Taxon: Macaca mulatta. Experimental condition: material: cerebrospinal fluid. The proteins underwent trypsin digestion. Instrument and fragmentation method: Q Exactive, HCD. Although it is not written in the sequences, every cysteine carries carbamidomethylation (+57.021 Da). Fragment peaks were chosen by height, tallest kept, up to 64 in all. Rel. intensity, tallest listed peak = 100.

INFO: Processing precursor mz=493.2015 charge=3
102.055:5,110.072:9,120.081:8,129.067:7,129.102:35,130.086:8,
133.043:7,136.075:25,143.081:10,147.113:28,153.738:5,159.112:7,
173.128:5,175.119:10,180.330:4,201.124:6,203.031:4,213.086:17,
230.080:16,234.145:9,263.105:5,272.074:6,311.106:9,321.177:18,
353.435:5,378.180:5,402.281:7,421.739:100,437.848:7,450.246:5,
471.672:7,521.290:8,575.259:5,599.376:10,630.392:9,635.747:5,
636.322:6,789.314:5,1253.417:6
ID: YM[+15.9949]CENQDSISSK
ID confidence: very strong, 99%
Formula: C58H92N16O25S2; Error: -2.3 ppm; Matched intensity: 35%; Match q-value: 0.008
Peak identities: 147.113 y1 +K, 234.145 y2 +S, 321.177 y3 +S, 521.290 y5 +SI, 636.322 y6 +D, 311.106 b2 +YM[+15.9949], 129.102 y1-H2O, 130.086 y1-NH3, 102.055 imm. E, 133.043 imm. C(cam), 136.075 imm. Y